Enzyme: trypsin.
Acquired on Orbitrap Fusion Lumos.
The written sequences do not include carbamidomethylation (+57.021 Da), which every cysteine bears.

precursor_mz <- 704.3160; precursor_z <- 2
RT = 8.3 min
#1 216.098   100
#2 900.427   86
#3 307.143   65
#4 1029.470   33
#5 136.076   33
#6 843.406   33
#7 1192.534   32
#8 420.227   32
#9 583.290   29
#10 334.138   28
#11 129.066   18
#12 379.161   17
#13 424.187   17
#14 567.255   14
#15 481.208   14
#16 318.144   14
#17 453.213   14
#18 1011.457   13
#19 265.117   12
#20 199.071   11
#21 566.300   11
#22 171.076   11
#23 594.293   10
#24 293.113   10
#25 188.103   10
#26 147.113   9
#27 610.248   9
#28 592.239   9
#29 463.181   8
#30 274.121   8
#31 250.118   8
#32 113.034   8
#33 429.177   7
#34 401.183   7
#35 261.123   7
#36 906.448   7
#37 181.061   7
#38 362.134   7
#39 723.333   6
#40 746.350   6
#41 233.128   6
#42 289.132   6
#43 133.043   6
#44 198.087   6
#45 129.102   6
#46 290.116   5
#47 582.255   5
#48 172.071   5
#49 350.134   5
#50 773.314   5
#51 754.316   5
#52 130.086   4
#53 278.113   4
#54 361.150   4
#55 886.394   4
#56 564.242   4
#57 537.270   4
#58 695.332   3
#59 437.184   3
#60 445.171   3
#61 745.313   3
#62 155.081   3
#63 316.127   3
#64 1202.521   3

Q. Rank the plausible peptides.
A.
- TNYEGPYYICK (0.99)

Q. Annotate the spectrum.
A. b2 (216.098), y7 (900.427), y2 (307.143), y8 (1029.470), immonium Y (136.076), y6 (843.406), y9 (1192.534), y3 (420.227), y4 (583.290), b3 (379.161), int. PYY (424.187), int. GPYY (481.208), int. GPY (318.144), y8-H2O (1011.457), int. YE-CO (265.117), b2-NH3 (199.071), int. YE (293.113), a2 (188.103), y1 (147.113), int. IC (274.121), int. NY-CO (250.118), int. PY (261.123), b3-NH3 (362.134), y5 (746.350), int. PY-CO (233.128), y2-H2O (289.132), immonium C(cam) (133.043), b2-H2O (198.087), y1-H2O (129.102), y2-NH3 (290.116), int. YEG (350.134), y1-NH3 (130.086), int. NY (278.113), b3-H2O (361.150), int. PYYI (537.270), int. YIC (437.184), int. GP (155.081)

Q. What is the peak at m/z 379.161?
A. mz=379.161; ion=b3; description=the first 3 residues (TNY), charge 1+

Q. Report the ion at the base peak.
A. That's b2 at m/z 216.098, in other words the first 2 residues (TN), charge 1+.

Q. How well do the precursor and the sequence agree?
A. With a calculated m/z of 704.3161, the error comes to -0.1 ppm.